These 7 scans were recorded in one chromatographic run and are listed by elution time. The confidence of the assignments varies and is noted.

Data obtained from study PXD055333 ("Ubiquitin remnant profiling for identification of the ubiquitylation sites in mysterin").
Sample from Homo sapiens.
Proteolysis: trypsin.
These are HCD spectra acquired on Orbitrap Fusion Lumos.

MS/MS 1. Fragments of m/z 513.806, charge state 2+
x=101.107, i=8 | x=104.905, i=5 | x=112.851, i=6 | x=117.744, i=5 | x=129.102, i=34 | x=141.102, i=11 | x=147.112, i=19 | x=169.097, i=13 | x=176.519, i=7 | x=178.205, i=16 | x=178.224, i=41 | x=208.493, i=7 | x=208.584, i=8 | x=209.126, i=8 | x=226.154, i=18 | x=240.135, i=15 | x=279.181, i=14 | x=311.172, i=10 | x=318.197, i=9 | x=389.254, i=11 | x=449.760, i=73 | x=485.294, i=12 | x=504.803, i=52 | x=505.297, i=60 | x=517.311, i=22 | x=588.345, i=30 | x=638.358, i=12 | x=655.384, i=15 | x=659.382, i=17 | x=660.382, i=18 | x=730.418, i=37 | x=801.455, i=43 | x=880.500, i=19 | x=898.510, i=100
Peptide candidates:
* KPAAAAGAK(gg)K, 98%
Peak assignments: y1 at 147.11; y2 at 389.25; y4 at 517.31; y5 at 588.35; y6 at 659.38; y7 at 730.42; y8 at 801.46; y9 at 898.51; y9(2+) at 449.76; b2 at 226.15; b8 at 638.36; b9 at 880.50; y1-H2O at 129.10; b2-NH3 at 209.13; b3-H2O at 279.18; b8-NH3(2+) at 311.17; a1 at 101.11; p-H2O(2+) at 504.80; p-NH3(2+) at 505.30; internal PA-CO at 141.10; internal PA at 169.10; internal PAA at 240.14

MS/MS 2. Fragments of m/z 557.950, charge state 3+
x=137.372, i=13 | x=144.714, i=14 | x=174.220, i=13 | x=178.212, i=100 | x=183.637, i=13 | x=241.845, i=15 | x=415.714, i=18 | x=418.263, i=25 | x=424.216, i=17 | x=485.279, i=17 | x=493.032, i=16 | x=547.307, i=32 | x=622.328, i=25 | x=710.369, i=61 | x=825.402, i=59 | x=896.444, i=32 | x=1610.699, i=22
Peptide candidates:
* K(gg)QKYNADYELSAK, 55%
* KQK(gg)YNADYELSAK, 30%
The fragments leave the site open.
Peak assignments (top candidate): y4 at 418.26; y5 at 547.31; y6 at 710.37; y7 at 825.40; y8 at 896.44; b6-NH3(2+) at 415.71

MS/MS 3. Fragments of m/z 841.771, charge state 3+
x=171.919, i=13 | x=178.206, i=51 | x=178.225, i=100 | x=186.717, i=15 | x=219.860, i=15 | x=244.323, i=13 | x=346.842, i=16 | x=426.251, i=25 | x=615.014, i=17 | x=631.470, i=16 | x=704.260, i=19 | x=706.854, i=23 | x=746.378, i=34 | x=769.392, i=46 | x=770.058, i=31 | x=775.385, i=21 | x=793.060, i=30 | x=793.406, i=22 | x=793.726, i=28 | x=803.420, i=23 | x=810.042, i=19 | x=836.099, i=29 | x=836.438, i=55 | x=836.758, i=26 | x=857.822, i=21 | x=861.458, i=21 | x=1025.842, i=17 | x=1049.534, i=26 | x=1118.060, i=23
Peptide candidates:
* DRVEQIK(gg)EYHHLHQAVHAAK, 90%
Peak assignments: y4 at 426.25; y8 at 861.46; b10(2+) at 706.85; b11(2+) at 775.39; b16(2+) at 1049.53; b17(2+) at 1118.06; p-NH3(3+) at 836.10; p-NH3(3+) isotope at 836.44

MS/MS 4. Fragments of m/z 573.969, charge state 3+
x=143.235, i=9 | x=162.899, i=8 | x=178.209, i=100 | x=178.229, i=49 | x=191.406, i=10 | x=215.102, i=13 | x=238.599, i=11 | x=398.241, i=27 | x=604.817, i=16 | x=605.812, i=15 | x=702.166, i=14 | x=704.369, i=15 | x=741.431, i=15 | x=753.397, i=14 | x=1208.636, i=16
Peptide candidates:
* VDSPLPSDK(gg)APTPPGK, 60%
Peak assignments: y4 at 398.24; y11 at 1208.64; y11(2+) at 604.82; y14(2+) at 753.40; b2 at 215.10

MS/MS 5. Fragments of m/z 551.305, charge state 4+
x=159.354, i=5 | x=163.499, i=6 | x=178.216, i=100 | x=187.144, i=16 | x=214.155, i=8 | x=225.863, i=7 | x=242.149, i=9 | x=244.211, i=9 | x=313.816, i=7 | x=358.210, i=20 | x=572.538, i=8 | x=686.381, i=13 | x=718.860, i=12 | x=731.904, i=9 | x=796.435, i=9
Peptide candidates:
* IQQLQEK(gg)NLHAVVQTPGGK, 90%
Peak assignments: y4 at 358.21; y7 at 686.38; y13(2+) at 731.90; y14(2+) at 796.44; b2 at 242.15; a2 at 214.16

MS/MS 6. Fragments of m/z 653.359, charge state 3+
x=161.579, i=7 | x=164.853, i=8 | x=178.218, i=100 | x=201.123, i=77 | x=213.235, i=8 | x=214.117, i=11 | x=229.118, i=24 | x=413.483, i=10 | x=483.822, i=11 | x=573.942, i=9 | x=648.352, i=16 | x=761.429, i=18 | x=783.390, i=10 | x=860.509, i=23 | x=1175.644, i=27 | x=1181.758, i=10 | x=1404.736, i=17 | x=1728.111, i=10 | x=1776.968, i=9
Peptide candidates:
* DIVNIDISEVVIK(gg)QMK, 85%
Peak assignments: y4 at 648.35; y5 at 761.43; y6 at 860.51; y9 at 1175.64; b2 at 229.12; a2 at 201.12; internal VN at 214.12

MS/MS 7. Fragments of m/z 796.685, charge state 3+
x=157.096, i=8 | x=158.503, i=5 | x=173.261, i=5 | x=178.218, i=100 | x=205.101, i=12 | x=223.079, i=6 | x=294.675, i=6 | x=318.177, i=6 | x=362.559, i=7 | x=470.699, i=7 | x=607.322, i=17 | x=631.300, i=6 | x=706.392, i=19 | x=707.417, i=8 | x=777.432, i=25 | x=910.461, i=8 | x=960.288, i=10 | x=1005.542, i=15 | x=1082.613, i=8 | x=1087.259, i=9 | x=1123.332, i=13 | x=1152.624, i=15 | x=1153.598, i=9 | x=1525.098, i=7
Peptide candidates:
* TMC(cam)EC(cam)YDYLFDIAVSMK(gg)K, 85%
* TMC(cam)EC(cam)YDYLFDIAVSMKK(gg), 5%
The fragments leave the site open.
Peak assignments (top candidate): y4 at 607.32; y5 at 706.39; y6 at 777.43; y8 at 1005.54; y9 at 1152.62; b7 at 960.29; b8 at 1123.33; a2 at 205.10